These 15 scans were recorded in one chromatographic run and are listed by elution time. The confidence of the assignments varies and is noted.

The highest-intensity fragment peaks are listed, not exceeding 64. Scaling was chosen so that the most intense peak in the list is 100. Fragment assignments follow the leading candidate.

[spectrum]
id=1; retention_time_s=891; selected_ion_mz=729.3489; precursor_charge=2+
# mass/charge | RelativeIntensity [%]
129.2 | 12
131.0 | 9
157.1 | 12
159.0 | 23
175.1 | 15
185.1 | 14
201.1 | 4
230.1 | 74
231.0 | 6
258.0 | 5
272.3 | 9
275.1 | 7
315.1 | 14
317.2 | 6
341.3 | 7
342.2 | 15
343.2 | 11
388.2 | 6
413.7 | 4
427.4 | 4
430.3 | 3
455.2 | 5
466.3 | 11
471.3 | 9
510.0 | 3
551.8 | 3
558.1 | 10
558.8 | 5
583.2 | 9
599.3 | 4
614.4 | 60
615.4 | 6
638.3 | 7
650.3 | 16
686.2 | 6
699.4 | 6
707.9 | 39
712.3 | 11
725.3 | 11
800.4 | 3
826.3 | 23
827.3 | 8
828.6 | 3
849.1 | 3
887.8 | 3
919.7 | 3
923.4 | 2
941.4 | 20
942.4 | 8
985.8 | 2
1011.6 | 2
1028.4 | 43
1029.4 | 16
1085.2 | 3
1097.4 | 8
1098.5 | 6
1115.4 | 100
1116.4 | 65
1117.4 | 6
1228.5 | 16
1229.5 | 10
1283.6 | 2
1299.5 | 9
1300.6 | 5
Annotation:
175.1 → y1+ +R
466.3 → y3+ +YK
638.3 → y5+ +GD
725.3 → y6+ +S
826.3 → y7+ +T
413.7 → y7++
941.4 → y8+ +D
471.3 → y8++
1028.4 → y9+ +S
1115.4 → y10+ +S
558.1 → y10++
1228.5 → y11+ +I
1299.5 → y12+ +A
650.3 → y12++
159.0 → b2+ +SA
230.1 → b3+ +A
430.3 → b5+ +IS
1283.6 → b13+
157.1 → y1-H2O+
923.4 → y8-H2O+
1097.4 → y10-H2O+
131.0 → a2+
315.1 → a4+
827.3 → y7+ isotope
942.4 → y8+ isotope
1029.4 → y9+ isotope
1116.4 → y10+ isotope
1229.5 → y11+ isotope
1300.6 → y12+ isotope
Leading candidate: SAAISSDTSGDYKR, probability 99%
Calculated monoisotopic mass: 1456.6794 Da; Share of listed intensity explained: 65%; Organism: Xenopus laevis; Peptide ends: one end was not made by the enzyme

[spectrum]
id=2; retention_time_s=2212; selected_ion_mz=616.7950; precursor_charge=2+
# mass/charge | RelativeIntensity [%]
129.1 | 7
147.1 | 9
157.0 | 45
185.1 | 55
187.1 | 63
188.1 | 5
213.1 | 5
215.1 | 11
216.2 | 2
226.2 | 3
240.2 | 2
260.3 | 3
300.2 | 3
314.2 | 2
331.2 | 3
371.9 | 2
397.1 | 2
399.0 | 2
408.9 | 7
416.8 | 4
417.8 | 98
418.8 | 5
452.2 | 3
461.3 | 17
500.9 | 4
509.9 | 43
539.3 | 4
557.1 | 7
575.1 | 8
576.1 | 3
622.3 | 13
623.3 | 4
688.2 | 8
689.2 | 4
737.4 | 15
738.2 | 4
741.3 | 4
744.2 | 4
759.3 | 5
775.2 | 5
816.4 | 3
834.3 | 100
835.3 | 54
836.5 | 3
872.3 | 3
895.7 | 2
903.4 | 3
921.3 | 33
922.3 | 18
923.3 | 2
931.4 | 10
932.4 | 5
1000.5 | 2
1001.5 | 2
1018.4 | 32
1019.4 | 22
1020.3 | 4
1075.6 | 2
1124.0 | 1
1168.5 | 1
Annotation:
147.1 → y1+ +K
260.3 → y2+ +I
331.2 → y3+ +A
622.3 → y6+ +TCS
737.4 → y7+ +D
834.3 → y8+ +P
417.8 → y8++
921.3 → y9+ +S
461.3 → y9++
1018.4 → y10+ +P
509.9 → y10++
215.1 → b2+ +DV
399.0 → b4+ +PS
129.1 → y1-H2O+
314.2 → y3-NH3+
816.4 → y8-H2O+
903.4 → y9-H2O+
1000.5 → y10-H2O+
187.1 → a2+
623.3 → y6+ isotope
738.2 → y7+ isotope
835.3 → y8+ isotope
922.3 → y9+ isotope
1019.4 → y10+ isotope
Leading candidate: DVPSPDTCSAIK, probability 99%
Calculated monoisotopic mass: 1231.5755 Da; Share of listed intensity explained: 71%; Peptide ends: one end was not made by the enzyme

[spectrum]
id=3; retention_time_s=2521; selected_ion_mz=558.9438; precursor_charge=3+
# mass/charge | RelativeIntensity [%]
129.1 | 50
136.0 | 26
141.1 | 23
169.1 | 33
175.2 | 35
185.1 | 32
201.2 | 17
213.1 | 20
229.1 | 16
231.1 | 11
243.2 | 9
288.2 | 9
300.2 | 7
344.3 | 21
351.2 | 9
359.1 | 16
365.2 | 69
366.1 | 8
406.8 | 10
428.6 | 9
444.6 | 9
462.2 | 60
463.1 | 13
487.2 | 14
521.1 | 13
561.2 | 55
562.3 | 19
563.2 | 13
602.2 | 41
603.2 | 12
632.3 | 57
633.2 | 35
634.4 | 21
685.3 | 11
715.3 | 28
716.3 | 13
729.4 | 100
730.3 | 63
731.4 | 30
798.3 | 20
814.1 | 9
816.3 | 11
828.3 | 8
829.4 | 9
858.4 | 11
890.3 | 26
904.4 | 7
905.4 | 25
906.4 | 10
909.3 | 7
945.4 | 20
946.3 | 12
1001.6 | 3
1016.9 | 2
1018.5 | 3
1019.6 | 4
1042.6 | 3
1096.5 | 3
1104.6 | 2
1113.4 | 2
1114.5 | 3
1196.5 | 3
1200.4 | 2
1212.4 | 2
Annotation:
175.2 → y1+ +R
288.2 → y2+ +L
359.1 → y3+ +A
462.2 → y4+ +C
561.2 → y5+ +V
632.3 → y6+ +A
729.4 → y7+ +P
365.2 → y7++
858.4 → y8+ +E
1042.6 → y10+ +IA
816.3 → b8+
945.4 → b9+ +E
1113.4 → b11+ +PA
141.1 → b2-H2O+
798.3 → b8-H2O+
1096.5 → b11-NH3+
685.3 → b14-NH3++ or b14-H2O++
463.1 → y4+ isotope
562.3 → y5+ isotope
946.3 → b9+ isotope
Leading candidate: ASDKDDIAEPAVCALR isolated at M+1, probability 99%
Calculated monoisotopic mass: 1672.8090 Da; Share of listed intensity explained: 44%

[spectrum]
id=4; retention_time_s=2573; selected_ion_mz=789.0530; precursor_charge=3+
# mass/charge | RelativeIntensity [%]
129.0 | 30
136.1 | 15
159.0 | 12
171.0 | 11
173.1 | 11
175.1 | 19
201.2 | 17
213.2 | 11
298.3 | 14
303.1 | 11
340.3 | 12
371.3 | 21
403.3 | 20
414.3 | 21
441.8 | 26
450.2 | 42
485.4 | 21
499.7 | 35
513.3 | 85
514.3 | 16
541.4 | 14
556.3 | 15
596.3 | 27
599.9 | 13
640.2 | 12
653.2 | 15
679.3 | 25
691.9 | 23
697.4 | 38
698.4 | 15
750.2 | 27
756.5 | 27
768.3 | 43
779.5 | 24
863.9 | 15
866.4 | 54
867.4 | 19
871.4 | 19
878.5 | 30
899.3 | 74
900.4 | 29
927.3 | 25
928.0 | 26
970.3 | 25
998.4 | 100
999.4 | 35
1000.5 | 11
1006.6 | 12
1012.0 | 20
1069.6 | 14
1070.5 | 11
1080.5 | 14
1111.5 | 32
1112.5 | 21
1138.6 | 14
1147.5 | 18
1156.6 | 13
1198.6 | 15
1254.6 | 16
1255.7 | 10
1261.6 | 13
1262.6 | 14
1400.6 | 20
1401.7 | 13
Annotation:
175.1 → y1+ +R
303.1 → y2+ +Q
513.3 → y4+ +PL
866.4 → y7+ +ATT[+79.9663]
1080.5 → y9+ +DV
1254.6 → y11+ +SS
371.3 → b6++
899.3 → b8+ +SA
450.2 → b8++
499.7 → b9++ +V
1111.5 → b10+ +L
556.3 → b10++
1198.6 → b11+ +S
599.9 → b11++
1400.6 → b13+ +SD
596.3 → y5-H3PO4+
697.4 → y6-H3PO4+
768.3 → y7-H3PO4+
1156.6 → y11-H3PO4+
691.9 → b13-H2O++
871.4 → a8+
998.4 → b9+ or y18++
756.5 → prec-H3PO4+++
514.3 → y4+ isotope
698.4 → y6-H3PO4+ isotope
867.4 → y7+ isotope
900.4 → b8+ isotope
1112.5 → b10+ isotope
1255.7 → y11+ isotope
1401.7 → b13+ isotope
Leading candidate: VNRNQESAVLSSDVATT[+79.9663]PLQR, probability 98%
Calculated monoisotopic mass: 2364.1435 Da; Share of listed intensity explained: 59%; Organism: Xenopus laevis

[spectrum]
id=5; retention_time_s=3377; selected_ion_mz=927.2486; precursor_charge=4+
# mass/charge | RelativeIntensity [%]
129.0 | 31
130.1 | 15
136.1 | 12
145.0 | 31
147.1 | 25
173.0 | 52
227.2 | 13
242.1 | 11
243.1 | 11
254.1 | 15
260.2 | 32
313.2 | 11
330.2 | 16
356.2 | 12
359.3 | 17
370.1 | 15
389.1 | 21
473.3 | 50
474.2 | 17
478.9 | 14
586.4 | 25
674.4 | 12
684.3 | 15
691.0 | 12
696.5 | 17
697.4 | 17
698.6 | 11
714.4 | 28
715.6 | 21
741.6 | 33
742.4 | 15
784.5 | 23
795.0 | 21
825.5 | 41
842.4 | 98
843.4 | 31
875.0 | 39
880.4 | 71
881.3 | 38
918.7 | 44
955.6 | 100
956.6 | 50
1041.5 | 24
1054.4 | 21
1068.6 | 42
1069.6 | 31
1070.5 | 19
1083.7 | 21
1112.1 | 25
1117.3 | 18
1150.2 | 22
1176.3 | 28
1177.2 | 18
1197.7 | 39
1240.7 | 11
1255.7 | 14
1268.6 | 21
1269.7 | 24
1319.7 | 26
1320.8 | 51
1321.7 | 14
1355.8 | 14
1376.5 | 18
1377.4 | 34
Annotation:
147.1 → y1+ +K
260.2 → y2+ +L
359.3 → y3+ +V
473.3 → y4+ +N
586.4 → y5+ +I
714.4 → y6+ +Q
842.4 → y7+ +Q
955.6 → y8+ +I
1068.6 → y9+ +L
1197.7 → y10+ +E
1268.6 → y11+ +A
1355.8 → y12+ +S
173.0 → b2+ +TA
691.0 → b14++
875.0 → b18++
1054.4 → b22++
741.6 → b23+++ +D
1176.3 → b24++ +E
784.5 → b24+++
1319.7 → b27++ +SAE
129.0 → y1-H2O+
242.1 → y2-H2O+
696.5 → y6-H2O+
697.4 → y6-NH3+
254.1 → b3-H2O+
145.0 → a2+
825.5 → b17++ or y7-NH3+
1376.5 → b28++ or y26++
474.2 → y4+ isotope
843.4 → y7+ isotope
956.6 → y8+ isotope
1069.6 → y9+ isotope
Leading candidate: TAVSNKPAQGIGKKPATVGN[+0.9840]GEDESAELIQQINVLK, probability 75% / TAVSNKPAQGIGKKPATVGNGEDESAELIQQINVLK isolated at M+1, probability 10% / TAVSN[+0.9840]KPAQGIGKKPATVGNGEDESAELIQQINVLK, probability 10%

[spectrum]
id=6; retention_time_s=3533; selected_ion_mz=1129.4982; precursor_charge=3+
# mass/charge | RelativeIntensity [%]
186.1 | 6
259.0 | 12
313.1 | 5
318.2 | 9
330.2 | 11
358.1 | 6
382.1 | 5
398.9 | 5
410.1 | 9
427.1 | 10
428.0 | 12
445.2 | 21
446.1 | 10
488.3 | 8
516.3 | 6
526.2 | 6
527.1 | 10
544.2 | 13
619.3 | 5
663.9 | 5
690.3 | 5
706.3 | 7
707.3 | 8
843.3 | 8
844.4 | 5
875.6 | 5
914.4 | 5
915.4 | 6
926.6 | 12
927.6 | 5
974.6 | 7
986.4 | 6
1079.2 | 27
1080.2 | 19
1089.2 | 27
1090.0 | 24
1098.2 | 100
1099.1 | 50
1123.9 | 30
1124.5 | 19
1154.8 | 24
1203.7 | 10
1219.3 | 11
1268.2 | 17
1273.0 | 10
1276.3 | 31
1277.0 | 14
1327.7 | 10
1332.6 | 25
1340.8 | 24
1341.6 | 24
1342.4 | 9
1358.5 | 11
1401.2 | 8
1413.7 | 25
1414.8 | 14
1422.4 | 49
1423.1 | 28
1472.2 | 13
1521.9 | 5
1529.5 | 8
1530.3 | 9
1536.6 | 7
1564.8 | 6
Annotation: none
Leading candidate: no peptide assigned

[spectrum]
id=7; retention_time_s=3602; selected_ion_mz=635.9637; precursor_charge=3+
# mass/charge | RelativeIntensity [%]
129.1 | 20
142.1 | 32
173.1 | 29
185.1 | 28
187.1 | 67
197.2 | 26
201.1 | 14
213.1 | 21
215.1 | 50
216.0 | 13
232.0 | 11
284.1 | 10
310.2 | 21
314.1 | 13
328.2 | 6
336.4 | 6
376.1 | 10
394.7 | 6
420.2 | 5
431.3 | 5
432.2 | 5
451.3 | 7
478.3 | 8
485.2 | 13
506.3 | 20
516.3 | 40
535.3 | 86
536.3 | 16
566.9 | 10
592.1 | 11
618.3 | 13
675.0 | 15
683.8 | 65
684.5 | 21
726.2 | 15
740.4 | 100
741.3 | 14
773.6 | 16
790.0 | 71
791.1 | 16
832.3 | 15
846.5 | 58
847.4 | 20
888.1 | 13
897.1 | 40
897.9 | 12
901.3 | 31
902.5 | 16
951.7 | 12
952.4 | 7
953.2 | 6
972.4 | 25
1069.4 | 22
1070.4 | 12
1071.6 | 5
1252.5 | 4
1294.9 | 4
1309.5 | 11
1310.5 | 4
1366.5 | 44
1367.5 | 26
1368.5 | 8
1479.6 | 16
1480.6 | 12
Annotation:
232.0 → y2+ +GR
478.3 → y9++
1252.5 → y12+ +CHG
1309.5 → y13+ +G
1366.5 → y14+ +G
683.8 → y14++
1479.6 → y15+ +I
740.4 → y15++
790.0 → y16++ +V
846.5 → y17++ +L
897.1 → y18++ +T
215.1 → b2+ +IT
328.2 → b3+ +L
951.7 → b10+
535.3 → y5-H2O+
675.0 → y14-H2O++
888.1 → y18-H2O++
197.2 → b2-H2O+
310.2 → b3-H2O+
187.1 → a2+
536.3 → y5-H2O+ isotope
1310.5 → y13+ isotope
1367.5 → y14+ isotope
1480.6 → y15+ isotope
Leading candidate: ITLVIGGCHGGES[-18.0106]FAM[+15.9949]CGR, probability 35% / ITLVIGGCHGGE[-18.0106]SFAM[+15.9949]CGR, probability 30%

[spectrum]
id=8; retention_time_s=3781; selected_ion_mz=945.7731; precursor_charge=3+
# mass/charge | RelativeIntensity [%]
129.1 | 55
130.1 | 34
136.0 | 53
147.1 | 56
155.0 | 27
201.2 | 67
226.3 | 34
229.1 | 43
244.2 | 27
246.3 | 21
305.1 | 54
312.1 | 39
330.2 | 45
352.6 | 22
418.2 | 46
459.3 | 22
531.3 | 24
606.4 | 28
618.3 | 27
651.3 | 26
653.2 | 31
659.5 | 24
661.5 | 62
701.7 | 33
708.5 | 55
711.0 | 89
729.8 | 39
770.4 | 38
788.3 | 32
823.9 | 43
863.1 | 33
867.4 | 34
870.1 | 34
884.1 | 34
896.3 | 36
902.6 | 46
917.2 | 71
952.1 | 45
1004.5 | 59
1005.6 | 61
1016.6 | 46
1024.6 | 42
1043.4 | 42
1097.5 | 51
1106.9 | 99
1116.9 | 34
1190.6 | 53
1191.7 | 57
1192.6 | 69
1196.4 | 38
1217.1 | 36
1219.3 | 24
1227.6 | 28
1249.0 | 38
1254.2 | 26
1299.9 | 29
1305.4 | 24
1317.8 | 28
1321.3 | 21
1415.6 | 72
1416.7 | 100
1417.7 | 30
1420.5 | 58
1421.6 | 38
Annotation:
147.1 → y1+ +K
305.1 → y3+ +SA
418.2 → y4+ +I
531.3 → y5+ +L
659.5 → y6+ +Q
788.3 → y7+ +E
459.3 → y8++ +E
1004.5 → y9+ +S
1190.6 → y10+ +W
1415.6 → y12+ +PQ
708.5 → y12++
1106.9 → y19++
229.1 → b2+ +VE
867.4 → b7+
1305.4 → b11+
653.2 → b11++
1420.5 → b12+ +D
711.0 → b12++
1024.6 → b17++
129.1 → y1-H2O+
312.1 → b3-H2O+
606.4 → b5-H2O+
330.2 → b3+ or y6++
1421.6 → b12+ isotope
Leading candidate: VETFFKDDAN[+0.9840]HDPQWSEEQLISAK, probability 90%
Calculated monoisotopic mass: 2834.3035 Da; Share of listed intensity explained: 41%

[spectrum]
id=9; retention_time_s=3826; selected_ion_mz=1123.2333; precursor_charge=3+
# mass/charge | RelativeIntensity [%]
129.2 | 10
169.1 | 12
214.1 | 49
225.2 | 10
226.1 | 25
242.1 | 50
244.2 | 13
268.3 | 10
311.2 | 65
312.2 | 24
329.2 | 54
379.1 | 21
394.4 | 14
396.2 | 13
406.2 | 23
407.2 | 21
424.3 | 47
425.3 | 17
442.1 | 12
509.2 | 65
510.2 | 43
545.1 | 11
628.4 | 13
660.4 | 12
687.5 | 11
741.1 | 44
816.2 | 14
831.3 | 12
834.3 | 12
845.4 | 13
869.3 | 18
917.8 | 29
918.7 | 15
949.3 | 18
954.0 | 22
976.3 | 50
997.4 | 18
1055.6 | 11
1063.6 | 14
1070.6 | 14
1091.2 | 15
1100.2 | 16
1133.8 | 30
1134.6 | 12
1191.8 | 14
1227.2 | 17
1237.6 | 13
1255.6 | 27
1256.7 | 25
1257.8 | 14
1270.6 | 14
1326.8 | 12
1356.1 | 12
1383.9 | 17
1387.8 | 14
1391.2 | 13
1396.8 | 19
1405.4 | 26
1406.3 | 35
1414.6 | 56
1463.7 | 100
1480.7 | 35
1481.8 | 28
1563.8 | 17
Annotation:
244.2 → y2+ +PK
509.2 → y5+ +PPA
1255.6 → y12+
628.4 → y12++
1480.7 → y14+ +PQ
741.1 → y14++
917.8 → y18++
1463.7 → y30++
976.3 → y30+++
1563.8 → y32++ +SI
242.1 → b2+ +QI
329.2 → b3+ +S
442.1 → b4+ +I
1070.6 → b11+
816.2 → b17++
226.1 → y2-H2O+
1237.6 → y12-H2O+
1406.3 → y29-H2O++
311.2 → b3-H2O+
424.3 → b4-H2O+
214.1 → a2+
869.3 → y17++ or y18-H3PO4++
1414.6 → b15-H2O+ or y30-H3PO4++
1256.7 → y12+ isotope
1481.8 → y14+ isotope
Leading candidate: QISIPASTSANSSTSTPVSAPQPAPVKSS[+79.9663]PPAPK, probability 70% / QISIPASTSANSSTSTPVSAPQPAPVKS[+79.9663]SPPAPK, probability 10%
Organism: Xenopus laevis

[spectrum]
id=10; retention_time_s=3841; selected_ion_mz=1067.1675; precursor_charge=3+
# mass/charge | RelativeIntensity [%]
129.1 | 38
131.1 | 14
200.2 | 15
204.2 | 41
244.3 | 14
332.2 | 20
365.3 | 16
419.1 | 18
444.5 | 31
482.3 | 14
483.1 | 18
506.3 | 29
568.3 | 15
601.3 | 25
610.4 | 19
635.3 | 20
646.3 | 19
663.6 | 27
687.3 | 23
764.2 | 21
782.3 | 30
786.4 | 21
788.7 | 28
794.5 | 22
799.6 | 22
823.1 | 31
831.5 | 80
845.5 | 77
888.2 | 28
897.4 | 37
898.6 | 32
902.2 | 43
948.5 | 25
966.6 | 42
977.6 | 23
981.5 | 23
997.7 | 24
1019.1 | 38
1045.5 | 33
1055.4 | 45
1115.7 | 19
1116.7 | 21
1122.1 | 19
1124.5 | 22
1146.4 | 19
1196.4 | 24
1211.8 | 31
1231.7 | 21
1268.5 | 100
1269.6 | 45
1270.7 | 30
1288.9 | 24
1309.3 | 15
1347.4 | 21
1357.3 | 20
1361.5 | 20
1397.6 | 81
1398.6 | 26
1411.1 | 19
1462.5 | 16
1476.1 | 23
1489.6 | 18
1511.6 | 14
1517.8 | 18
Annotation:
204.2 → y2+ +GK
332.2 → y4+ +GA
419.1 → y5+ +S
506.3 → y6+ +S
635.3 → y7+ +E
782.3 → y8+ +F
897.4 → y9+ +D
1268.5 → y13+
1397.6 → y14+ +E
794.5 → y22+++
845.5 → b13++
902.2 → b14++ +L
966.6 → b15++ +E
129.1 → y1-H2O+
663.6 → b10++ or b16+++
1269.6 → y13+ isotope
1398.6 → y14+ isotope
Leading candidate: M[+31.9898]RLEKEIETYHNLLEGGQEDFESSGAGK, probability 75%

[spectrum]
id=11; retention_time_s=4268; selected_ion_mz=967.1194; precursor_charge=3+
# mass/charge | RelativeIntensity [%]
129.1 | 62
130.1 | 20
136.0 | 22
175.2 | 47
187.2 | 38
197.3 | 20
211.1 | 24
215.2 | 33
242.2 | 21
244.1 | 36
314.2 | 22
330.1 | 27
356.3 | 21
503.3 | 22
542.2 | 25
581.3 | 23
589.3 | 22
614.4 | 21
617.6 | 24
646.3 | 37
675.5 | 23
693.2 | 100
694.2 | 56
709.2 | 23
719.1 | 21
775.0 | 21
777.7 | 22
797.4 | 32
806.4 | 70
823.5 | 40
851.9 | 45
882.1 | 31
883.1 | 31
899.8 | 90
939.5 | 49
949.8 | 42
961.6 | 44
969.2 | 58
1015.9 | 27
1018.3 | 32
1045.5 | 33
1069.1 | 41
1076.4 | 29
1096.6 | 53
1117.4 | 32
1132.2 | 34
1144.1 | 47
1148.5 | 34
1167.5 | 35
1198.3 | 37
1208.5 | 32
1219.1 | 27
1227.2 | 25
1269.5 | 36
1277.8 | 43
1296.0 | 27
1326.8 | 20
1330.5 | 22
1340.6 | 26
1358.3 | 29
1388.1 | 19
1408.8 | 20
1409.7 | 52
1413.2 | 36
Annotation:
175.2 → y1+ +R
693.2 → y6+
806.4 → y7+ +L
503.3 → y9++ +AK
617.6 → y11++ +DN
719.1 → y13++ +SD
646.3 → y17+++
1018.3 → y18++ +V
1227.2 → y22++
899.8 → y24+++ +DQ
851.9 → b23+++
675.5 → b12++ or y12++
694.2 → y6+ isotope
Leading candidate: AMDQDFGVVKEEISDDNAKLPCFNGR isolated at M+1, probability 70%

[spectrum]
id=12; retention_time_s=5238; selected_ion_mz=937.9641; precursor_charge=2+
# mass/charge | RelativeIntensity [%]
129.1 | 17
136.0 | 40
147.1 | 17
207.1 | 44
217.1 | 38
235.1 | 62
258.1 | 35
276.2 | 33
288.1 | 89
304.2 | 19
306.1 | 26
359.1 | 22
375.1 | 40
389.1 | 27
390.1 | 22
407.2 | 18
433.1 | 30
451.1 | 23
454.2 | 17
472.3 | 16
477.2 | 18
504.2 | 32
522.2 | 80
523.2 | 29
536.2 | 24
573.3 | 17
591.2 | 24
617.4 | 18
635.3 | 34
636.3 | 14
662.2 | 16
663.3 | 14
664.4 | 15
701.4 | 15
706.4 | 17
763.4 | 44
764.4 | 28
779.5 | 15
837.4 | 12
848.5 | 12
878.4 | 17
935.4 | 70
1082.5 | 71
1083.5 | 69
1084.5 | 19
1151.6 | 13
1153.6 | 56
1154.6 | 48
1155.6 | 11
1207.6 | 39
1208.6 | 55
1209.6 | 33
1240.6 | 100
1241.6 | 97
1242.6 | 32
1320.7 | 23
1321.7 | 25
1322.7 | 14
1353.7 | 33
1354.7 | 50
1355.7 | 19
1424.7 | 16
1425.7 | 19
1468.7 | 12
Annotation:
147.1 → y1+ +K
276.2 → y2+ +E
375.1 → y3+ +V
522.2 → y4+ +F
706.4 → y6+ +AL
763.4 → y7+ +G
878.4 → y8+ +N[+0.9840]
935.4 → y9+ +G
1082.5 → y10+ +F
1153.6 → y11+ +A
1240.6 → y12+ +S
1353.7 → y13+ +L
1424.7 → y14+ +A
235.1 → b2+ +AY
451.1 → b4+ +SE
129.1 → y1-H2O+
258.1 → y2-H2O+
217.1 → b2-H2O+
304.2 → b3-H2O+
433.1 → b4-H2O+
504.2 → b5-H2O+
207.1 → a2+
617.4 → y5-H2O+ or b6-H2O+
635.3 → y5+ or b6+
136.0 → immonium Y
523.2 → y4+ isotope
764.4 → y7+ isotope
1154.6 → y11+ isotope
1241.6 → y12+ isotope
Leading candidate: AYSEALSAFGN[+0.9840]GALFVEK, probability 35%

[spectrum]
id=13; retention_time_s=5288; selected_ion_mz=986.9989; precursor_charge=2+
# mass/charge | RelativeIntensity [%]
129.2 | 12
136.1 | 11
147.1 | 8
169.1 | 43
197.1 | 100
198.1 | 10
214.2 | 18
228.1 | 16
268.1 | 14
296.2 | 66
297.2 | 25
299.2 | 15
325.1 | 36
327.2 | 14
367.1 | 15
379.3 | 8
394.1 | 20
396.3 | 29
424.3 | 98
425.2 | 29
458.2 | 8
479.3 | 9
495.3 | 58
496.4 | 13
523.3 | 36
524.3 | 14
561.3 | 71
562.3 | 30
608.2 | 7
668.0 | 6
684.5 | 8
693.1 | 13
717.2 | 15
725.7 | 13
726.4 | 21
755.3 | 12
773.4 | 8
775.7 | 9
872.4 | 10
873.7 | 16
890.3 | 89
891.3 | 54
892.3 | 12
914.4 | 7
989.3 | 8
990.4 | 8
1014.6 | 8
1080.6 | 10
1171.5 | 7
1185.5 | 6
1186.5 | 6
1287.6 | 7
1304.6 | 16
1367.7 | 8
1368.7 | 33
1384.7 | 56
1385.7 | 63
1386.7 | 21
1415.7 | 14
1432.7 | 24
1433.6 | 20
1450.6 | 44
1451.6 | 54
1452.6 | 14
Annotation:
147.1 → y1+ +K
561.3 → y5+
1080.6 → y10+
1450.6 → y14+
725.7 → y14++
775.7 → y15++ +V
873.7 → y17++ +PV
228.1 → b3+ +AGV
325.1 → b4+ +P
424.3 → b5+ +V
523.3 → b6+ +V
1432.7 → y14-H2O+
396.3 → a5+
495.3 → a6+
129.2 → b2+ or y1-H2O+
425.2 → b5+ isotope
524.3 → b6+ isotope
562.3 → y5+ isotope
Leading candidate: AGVPVVPGTDSPISC[+31.9898]LTEAK, probability 35%

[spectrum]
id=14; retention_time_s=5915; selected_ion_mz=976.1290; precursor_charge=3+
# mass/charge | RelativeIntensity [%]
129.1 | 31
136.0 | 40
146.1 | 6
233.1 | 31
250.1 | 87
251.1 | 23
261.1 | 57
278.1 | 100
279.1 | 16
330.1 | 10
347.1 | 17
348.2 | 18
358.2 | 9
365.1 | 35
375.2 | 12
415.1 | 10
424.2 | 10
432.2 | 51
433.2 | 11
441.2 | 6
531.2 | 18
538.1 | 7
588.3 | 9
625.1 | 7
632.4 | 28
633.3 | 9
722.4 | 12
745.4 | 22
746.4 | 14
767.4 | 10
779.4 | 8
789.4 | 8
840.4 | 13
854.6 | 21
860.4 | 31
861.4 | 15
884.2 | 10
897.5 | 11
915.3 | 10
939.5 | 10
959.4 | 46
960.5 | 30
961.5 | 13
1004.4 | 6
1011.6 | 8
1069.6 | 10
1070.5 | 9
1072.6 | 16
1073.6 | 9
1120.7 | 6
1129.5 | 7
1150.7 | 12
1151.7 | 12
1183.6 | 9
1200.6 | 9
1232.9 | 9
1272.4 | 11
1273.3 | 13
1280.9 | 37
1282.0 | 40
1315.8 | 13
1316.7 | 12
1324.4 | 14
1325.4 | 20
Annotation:
261.1 → y2+ +NK
375.2 → y3+ +N
432.2 → y4+ +G
531.2 → y5+ +V
632.4 → y6+ +T
745.4 → y7+ +L
860.4 → y8+ +D
959.4 → y9+ +V
1072.6 → y10+ +I
1200.6 → y11+ +Q
1315.8 → y12+ +D
722.4 → y13++ +K
779.4 → y14++ +L
1151.7 → y20++
1282.0 → y22++ +PY
1325.4 → y23++ +S
278.1 → b2+ +NY
365.1 → b3+ +S
625.1 → b5+ +PY
129.1 → y1-H2O+
358.2 → y3-NH3+
415.1 → y4-NH3+
1183.6 → y11-NH3+
347.1 → b3-H2O+
348.2 → b3-NH3+
250.1 → a2+
136.0 → immonium Y
433.2 → y4+ isotope
633.3 → y6+ isotope
746.4 → y7+ isotope
861.4 → y8+ isotope
960.5 → y9+ isotope
1073.6 → y10+ isotope
1316.7 → y12+ isotope
Leading candidate: NYSPYYNTIDDLKDQIVDLTVGNNK plus an aluminium ion in place of three protons (+23.958 Da), site not determined, probability 90%
Organism: Homo sapiens

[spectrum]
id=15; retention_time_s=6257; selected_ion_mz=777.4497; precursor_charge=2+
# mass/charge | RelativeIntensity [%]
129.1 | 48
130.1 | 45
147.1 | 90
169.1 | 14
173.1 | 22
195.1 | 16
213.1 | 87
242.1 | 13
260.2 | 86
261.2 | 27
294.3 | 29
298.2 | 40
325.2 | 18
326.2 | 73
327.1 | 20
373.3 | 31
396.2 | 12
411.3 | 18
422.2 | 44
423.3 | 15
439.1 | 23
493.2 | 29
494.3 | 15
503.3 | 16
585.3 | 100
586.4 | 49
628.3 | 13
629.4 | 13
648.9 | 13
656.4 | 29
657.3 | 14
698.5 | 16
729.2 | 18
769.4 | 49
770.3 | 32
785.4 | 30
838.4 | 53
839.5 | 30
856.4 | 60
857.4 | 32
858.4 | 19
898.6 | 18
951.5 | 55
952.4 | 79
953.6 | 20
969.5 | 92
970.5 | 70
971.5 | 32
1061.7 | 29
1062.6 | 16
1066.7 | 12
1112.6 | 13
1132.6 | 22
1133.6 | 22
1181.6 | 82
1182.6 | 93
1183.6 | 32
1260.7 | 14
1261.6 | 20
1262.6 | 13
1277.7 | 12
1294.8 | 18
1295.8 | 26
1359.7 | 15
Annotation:
147.1 → y1+ +K
260.2 → y2+ +I
373.3 → y3+ +I
585.3 → y5+ +PD
698.5 → y6+ +I
785.4 → y7+ +S
898.6 → y8+ +L
1061.7 → y9+ +Y
1132.6 → y10+ +A
1260.7 → y11+ +Q
1359.7 → y12+ +V
729.2 → y13++ +P
195.1 → b2+ +PP
294.3 → b3+ +V
422.2 → b4+ +Q
493.2 → b5+ +A
656.4 → b6+ +Y
769.4 → b7+ +L
856.4 → b8+ +S
969.5 → b9+ +I
1066.7 → b10+ +P
1181.6 → b11+ +D
1294.8 → b12+ +I
129.1 → y1-H2O+
242.1 → y2-H2O+
838.4 → b8-H2O+
951.5 → b9-H2O+
1277.7 → b12-NH3+
628.3 → a6+
423.3 → b4+ isotope
586.4 → y5+ isotope
657.3 → b6+ isotope
770.3 → b7+ isotope
857.4 → b8+ isotope
970.5 → b9+ isotope
1062.6 → y9+ isotope
Leading candidate: PPVQAYLSIPDIIK, probability 99%
Calculated monoisotopic mass: 1552.8865 Da; Share of listed intensity explained: 61%; Organism: Xenopus laevis; Peptide ends: one end was not made by the enzyme

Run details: Taxon: Xenopus laevis. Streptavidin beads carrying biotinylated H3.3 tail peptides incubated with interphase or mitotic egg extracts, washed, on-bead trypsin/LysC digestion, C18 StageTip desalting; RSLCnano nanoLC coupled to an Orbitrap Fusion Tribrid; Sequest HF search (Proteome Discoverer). Sample details: material: egg extract; extract: biotinylated H3.3 N-terminal tail peptide pull-down, streptavidin beads. Cleavage enzyme: trypsin. Fragmentation by HCD. Fragment masses are of low resolution, good to about 0.5 m/z.